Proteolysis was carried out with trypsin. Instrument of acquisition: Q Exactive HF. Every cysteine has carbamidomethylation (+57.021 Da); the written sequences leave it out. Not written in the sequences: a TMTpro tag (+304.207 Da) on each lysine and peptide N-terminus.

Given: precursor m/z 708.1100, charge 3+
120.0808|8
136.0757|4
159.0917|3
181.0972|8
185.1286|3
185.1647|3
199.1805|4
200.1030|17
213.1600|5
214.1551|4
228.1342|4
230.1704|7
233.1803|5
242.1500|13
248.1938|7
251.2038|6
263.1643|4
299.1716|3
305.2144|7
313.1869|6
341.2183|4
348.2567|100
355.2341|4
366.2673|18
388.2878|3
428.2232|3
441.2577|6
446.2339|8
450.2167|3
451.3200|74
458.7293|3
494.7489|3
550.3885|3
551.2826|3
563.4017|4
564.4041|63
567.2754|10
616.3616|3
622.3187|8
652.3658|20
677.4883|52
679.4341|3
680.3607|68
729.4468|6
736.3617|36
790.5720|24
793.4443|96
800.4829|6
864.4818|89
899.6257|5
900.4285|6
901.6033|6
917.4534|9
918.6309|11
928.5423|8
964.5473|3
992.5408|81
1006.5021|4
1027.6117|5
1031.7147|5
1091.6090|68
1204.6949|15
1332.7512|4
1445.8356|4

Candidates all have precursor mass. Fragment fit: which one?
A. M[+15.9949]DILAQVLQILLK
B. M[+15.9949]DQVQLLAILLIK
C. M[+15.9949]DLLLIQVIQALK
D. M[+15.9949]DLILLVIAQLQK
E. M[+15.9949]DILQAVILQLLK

Answer: A, M[+15.9949]DILAQVLQILLK. Matched fragment ions of the b and y series: 15 for A, 7 for B, 5 for C, 4 for D and 12 for E.

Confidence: 99%
Annotation:
b4 793.4443
b5 864.4818
b6 992.5408
y1 451.3200
b3 680.3607
b7 1091.6090
y2 564.4041
y3 677.4883
y4 790.5720
a3 652.3658
internal AQ 200.1030
b8 1204.6949
internal LQ 242.1500
y5 918.6309
b2 567.2754
b6-CH4SO 928.5423
whole tag 305.2144
y5-NH3 901.6033
b5-CH4SO 800.4829
b4-CH4SO 729.4468
internal LAQ 313.1869
y6 1031.7147
internal VL 213.1600
b7-CH4SO 1027.6117
internal QVL 341.2183
internal QV 228.1342
internal LQI 355.2341
internal LQ-CO 214.1551
b10 1445.8356
b9 1332.7512
internal VL-CO 185.1647
internal AQV 299.1716
internal LA 185.1286
a6 964.5473
b3-CH4SO 616.3616